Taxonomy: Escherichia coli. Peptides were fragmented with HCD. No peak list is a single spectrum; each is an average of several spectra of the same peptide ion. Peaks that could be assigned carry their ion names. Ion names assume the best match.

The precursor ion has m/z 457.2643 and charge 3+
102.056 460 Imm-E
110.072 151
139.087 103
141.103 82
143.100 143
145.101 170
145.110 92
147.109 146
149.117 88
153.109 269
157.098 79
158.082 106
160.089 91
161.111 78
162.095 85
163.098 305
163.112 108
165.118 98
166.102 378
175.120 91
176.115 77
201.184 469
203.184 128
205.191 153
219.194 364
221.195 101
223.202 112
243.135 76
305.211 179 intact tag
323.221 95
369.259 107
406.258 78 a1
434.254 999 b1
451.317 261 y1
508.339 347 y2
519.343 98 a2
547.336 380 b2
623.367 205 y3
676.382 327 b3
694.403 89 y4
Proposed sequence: [+304.2054]-ELEAN[+0.9840]GK[+304.2054] - 0.99
PTMs: an iTRAQ 8-plex tag on the N-terminus, deamidation on N5 and an iTRAQ 8-plex tag on K7 | Share of listed intensity explained: 44% | Bond coverage: 6 of 6 | From protein: DNA-directed RNA polymerase subunit beta' (rpoC, P0A8T7) | Protein positions: 1291-1297 | Residues the ladder does not order: none